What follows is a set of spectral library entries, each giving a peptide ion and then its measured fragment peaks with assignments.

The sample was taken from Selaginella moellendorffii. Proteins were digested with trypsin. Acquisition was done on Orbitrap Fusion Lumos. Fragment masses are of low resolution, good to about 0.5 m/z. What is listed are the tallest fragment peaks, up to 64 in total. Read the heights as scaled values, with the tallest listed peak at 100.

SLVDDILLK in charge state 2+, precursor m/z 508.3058
173.15	11	a2
174.14	1	?
201.18	11	b2
255.21	1	?
260.30	1	?
300.24	6	b3
373.46	1	y3
408.48	6	y7^2+
415.38	1	b4
464.86	2	?
486.60	3	y4
490.47	2	?
499.18	5	?
499.97	2	?
501.50	2	?
601.53	3	y5
643.43	1	?
716.62	32	y6
717.60	11	y6 isotope
738.50	1	?
756.61	3	b7
757.64	1	b7 isotope
815.00	2	?
815.70	100	y7
816.66	40	y7 isotope
817.53	3	?
851.73	1	?
869.69	4	b8
870.71	1	b8 isotope
Confidence: very high

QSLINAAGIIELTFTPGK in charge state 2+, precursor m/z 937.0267
301.33	14	y3 or a3
402.39	16	y4
610.51	28	b6-NH3
650.56	15	y6
681.53	14	b7-NH3
738.66	16	b8-NH3
763.76	13	y7
836.80	14	?
848.55	14	?
851.68	26	b9-NH3
868.69	18	b9
871.72	15	?
892.71	35	y8
893.72	30	?
899.44	13	?
901.90	21	?
903.87	14	?
906.90	17	?
910.84	13	?
917.00	13	?
918.30	13	?
919.59	80	?
920.40	43	?
924.72	21	?
925.90	17	?
928.48	100	parent-H2O^2+
966.06	15	?
985.70	27	?
1005.82	66	y9
1006.78	41	y9 isotope
1007.69	14	?
1024.77	18	?
1026.91	13	?
1027.68	17	?
1080.19	14	?
1105.81	23	?
1113.75	18	?
1118.88	21	y10
1119.87	17	y10 isotope
1132.98	18	?
1149.66	17	?
1175.98	78	y11
1176.94	56	y11 isotope
1177.97	14	?
1192.78	21	?
1206.08	21	?
1206.90	17	?
1247.00	60	y12
1248.03	44	y12 isotope
1305.91	13	?
1318.04	26	y13
1319.08	25	y13 isotope
1355.75	14	?
1356.65	15	?
1432.08	40	y14
1433.06	52	?
1434.08	14	?
1473.05	13	?
1545.22	14	y15
1546.22	19	?
1555.18	13	b15-H2O
1556.18	22	b15-NH3
1573.13	18	b15
1574.19	17	b15 isotope
Confidence: very high